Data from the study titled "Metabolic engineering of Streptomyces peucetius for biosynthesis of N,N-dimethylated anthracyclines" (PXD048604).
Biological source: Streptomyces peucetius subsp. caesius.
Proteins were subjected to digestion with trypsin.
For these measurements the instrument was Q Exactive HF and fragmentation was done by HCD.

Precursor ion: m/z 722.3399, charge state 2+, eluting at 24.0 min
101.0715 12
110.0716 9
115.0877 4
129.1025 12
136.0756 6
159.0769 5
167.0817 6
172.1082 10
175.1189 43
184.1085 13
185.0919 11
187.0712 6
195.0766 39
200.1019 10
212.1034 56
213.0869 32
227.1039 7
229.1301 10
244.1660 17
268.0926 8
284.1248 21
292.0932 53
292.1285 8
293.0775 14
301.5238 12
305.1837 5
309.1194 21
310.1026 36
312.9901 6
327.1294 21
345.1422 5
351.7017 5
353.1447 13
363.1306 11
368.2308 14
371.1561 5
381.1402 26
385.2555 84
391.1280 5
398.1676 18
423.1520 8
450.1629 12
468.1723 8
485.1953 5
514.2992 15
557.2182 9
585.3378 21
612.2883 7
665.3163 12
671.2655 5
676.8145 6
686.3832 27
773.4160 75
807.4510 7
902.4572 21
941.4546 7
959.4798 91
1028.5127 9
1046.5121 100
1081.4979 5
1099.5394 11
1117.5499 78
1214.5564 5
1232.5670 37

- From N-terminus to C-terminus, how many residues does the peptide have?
  Residue count: 14.

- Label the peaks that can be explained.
  internal AS = 159.0769, y1 = 175.1189, a2 = 184.1085, internal PD-CO = 185.0919, internal DA = 187.0712, b2-NH3 = 195.0766, b2 = 212.1034, internal PD = 213.0869, internal EP = 227.1039, internal PDA = 284.1248, b3-H2O = 309.1194, b3-NH3 = 310.1026, b3 = 327.1294, internal ASGE = 345.1422, y3-NH3 = 368.2308, internal PDAS = 371.1561, b4-NH3 = 381.1402, y3 = 385.2555, b4 = 398.1676, b5-NH3 = 468.1723, b5 = 485.1953, y4 = 514.2992, internal PDASGE = 557.2182, y5 = 585.3378, y13++ = 665.3163, b7 = 671.2655, y6 = 686.3832, y7 = 773.4160, y8 = 902.4572, y9 = 959.4798, y10 = 1046.5121, y11-H2O = 1099.5394, y11 = 1117.5499, y12-H2O = 1214.5564, y12 = 1232.5670

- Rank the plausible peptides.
  NPDASGESTAEPLR
Assignment confidence: 99%
Close rivals: none

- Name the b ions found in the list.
  b2, b3, b4, b5 and b7.

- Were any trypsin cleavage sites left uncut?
  Zero missed sites.

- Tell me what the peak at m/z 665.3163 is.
  That peak, m/z 665.3163, is y13++: the last 13 residues (PDASGESTAEPLR), charge 2+.

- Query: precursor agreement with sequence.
  +1.0 ppm, based on a calculated m/z of 722.3392.